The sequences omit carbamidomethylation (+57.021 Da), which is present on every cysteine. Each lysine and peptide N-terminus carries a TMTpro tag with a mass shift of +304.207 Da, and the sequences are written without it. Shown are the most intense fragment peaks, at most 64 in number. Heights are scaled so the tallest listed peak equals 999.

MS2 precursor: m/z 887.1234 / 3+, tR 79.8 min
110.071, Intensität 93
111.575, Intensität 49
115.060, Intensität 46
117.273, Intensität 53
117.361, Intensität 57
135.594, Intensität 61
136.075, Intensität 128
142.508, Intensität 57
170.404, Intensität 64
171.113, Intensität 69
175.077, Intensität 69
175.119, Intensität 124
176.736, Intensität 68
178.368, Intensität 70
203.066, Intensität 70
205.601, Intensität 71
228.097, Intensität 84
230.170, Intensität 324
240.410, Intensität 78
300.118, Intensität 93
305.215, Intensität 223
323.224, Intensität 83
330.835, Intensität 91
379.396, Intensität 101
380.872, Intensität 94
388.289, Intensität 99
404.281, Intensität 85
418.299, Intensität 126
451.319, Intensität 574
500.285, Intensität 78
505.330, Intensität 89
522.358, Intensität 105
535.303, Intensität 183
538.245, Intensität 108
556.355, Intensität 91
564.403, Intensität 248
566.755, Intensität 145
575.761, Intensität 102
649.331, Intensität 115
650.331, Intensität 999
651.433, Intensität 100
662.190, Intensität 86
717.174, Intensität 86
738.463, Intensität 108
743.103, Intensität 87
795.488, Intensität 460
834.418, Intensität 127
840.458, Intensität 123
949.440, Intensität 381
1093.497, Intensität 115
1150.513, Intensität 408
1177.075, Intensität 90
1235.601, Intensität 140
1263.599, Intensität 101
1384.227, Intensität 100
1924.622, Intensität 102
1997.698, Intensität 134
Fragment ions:
ion	m/z
internal-GL	171.11
internal-SD	203.07
internal-DPS	300.12
cleaved tag	305.22
y1	451.32
b2	535.30
y2	564.40
b3	650.33
y3	651.43
y4	738.46
y5	795.49
b5	834.42
b6	949.44
b8	1093.50
b9	1150.51
a10	1235.60
b10	1263.60
Leading candidate: TEDPSDSGGLGSTADAVGSSLK
Match confidence: 0.99
Calculated mass: 2658.3481 Da | Precursor mass error: +0.1 ppm | Matched intensity: 54% | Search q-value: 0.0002 | Source protein: Golgin subfamily A member 3 (Golga3, P55937) | Protein's organism: Mus musculus | Observed mass: 2658.348 Da | Order taken from the database: T1-E2, P4-S5, S7-G8, G11-V17

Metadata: The sample analysed here came from Mus musculus. Experimental condition: material: chondrocytes; extract: total protein (unenriched); fraction: 05. Cleavage enzyme: trypsin. The measurements were made on Orbitrap Fusion Lumos.